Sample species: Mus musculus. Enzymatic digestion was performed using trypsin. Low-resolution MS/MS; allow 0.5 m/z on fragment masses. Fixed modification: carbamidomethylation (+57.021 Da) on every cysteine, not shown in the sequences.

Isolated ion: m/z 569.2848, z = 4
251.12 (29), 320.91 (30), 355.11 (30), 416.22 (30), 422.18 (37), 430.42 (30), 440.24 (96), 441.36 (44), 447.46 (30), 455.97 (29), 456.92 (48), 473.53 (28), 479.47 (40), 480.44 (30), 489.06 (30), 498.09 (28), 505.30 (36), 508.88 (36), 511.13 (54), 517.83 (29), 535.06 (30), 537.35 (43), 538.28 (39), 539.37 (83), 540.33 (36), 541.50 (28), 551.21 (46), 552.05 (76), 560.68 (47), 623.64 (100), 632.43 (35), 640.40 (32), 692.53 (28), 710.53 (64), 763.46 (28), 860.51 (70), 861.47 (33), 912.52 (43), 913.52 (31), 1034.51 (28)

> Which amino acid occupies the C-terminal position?
Lysine (K)

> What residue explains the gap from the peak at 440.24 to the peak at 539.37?
Here the gap is 99.13, a match for valine (V) with its residue mass of 99.07.

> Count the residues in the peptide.
It contains 21 residues.

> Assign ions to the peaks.
y5	692.53
y6	763.46
y7	860.51
y9	1034.51
y9^2+	517.83
y11^2+	632.43
y13^2+	710.53
b4	440.24
b5	539.37
b6	640.40
b6^2+	320.91
b9	912.52
b9^2+	456.92
y11^3+ or b4-18	422.18
b5 M+1	540.33
y7 M+1	861.47
b9 M+1	913.52

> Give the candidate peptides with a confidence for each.
RGPEVTSQGVQTSSPACKQEK
Certainty: 0.99

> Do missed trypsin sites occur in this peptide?
The count is 2, after R1 and K18.

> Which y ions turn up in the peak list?
y5, y6, y7, y9, y11 and y13.